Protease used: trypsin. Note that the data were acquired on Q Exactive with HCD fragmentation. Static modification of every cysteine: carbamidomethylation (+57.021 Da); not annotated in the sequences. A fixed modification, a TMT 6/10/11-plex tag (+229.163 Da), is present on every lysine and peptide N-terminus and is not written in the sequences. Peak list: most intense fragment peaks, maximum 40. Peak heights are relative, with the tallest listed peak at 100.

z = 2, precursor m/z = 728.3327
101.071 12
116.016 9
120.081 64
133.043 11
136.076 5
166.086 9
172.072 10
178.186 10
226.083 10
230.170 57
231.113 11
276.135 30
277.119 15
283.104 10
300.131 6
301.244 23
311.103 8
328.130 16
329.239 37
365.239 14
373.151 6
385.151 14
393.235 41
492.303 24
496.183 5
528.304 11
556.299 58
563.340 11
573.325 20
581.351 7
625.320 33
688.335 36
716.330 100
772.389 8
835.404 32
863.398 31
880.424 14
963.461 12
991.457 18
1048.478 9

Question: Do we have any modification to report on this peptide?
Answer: No, none to report.

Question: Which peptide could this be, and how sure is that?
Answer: YYCFQGNQF
Probability: 99%
Lower-ranked matches: none found

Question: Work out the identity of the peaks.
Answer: 716.33 is b3 | 120.08 is immonium F | 556.30 is b2 | 230.17 is whole tag | 393.24 is b1 | 688.34 is a3 | 835.40 is a4 | 863.40 is b4 | 276.14 is y2-H2O | 991.46 is b5 | 277.12 is y2-NH3 | 365.24 is a1 | 101.07 is immonium Q | 963.46 is a5 | 133.04 is immonium C(cam) | 528.30 is a2 | 172.07 is internal GN | 1048.48 is b6 | 166.09 is y1 | 300.13 is internal QGN | 136.08 is immonium Y

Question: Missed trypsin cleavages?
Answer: No missed cleavages.